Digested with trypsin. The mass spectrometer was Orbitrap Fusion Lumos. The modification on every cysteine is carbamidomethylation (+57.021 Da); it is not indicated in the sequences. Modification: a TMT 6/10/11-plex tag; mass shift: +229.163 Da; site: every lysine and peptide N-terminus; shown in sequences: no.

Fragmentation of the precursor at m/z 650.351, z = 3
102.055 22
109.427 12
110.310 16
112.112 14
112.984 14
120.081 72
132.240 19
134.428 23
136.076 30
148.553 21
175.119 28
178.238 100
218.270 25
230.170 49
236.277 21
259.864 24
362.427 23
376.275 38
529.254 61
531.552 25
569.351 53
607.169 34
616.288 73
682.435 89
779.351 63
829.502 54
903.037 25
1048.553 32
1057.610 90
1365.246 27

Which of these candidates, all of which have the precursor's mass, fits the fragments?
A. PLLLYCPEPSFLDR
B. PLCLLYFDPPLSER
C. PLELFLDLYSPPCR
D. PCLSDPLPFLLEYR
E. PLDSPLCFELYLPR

C (PLELFLDLYSPPCR). The matched b and y ions number 1 for A, 1 for B, 8 for C, 1 for D and 1 for E.

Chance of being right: 0.99
Marked peaks: imm(E) = 102.055, imm(F) = 120.081, imm(Y) = 136.076, y1 = 175.119, tag ion = 230.170, y4 = 529.254, b3 = 569.351, y5 = 616.288, b4 = 682.435, y6 = 779.351, b5 = 829.502, b7 = 1057.610